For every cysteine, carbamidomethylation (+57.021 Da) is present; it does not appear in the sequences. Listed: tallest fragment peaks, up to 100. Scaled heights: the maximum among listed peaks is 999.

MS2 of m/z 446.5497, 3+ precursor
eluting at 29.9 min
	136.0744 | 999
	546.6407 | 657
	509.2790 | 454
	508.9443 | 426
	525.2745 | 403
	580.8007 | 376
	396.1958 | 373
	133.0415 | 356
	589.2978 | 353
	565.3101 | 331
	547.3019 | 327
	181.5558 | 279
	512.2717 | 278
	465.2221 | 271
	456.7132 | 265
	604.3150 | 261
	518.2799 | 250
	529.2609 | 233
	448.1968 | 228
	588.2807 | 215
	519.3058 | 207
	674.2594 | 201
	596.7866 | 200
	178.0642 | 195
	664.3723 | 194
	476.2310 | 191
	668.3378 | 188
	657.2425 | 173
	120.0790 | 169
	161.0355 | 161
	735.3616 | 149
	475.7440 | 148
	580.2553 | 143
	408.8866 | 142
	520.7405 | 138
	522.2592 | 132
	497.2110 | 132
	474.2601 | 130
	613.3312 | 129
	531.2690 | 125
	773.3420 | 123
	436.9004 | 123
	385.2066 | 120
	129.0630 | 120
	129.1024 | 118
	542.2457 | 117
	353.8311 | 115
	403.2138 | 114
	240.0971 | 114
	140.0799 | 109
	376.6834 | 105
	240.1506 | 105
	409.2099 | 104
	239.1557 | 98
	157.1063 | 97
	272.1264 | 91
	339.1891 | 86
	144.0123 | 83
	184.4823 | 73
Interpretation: CQNRDVRQYV
Match confidence: almost certain
Lower-ranked matches: none
Modifications: only the fixed ones; Calculated monoisotopic mass: 1336.6306 Da; Precursor error: -2.5 ppm; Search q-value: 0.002; Source protein: Lysozyme C (LYZ, P61626); Stretches of unproven order: N3-D5, Y9-V10
Fragment ions: 136.0744 is Imm-Y, 525.2745 is y8(2+), 580.8007 is y9-17(2+), 133.0415 is a1, 589.2978 is y9(2+), 565.3101 is y4, 547.3019 is y4-18, 465.2221 is b7(2+), 456.7132 is b7-17(2+), 529.2609 is b8(2+), 674.2594 is b5, 664.3723 is y5, 657.2425 is b5-17, 520.7405 is b8-17(2+), 773.3420 is b6, 409.2099 is y3

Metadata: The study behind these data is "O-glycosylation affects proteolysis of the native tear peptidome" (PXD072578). Organism: Homo sapiens. Data were acquired on peptides that had not been treated with a protease. Mass spectrometer: Orbitrap Eclipse. Fragmentation method: HCD.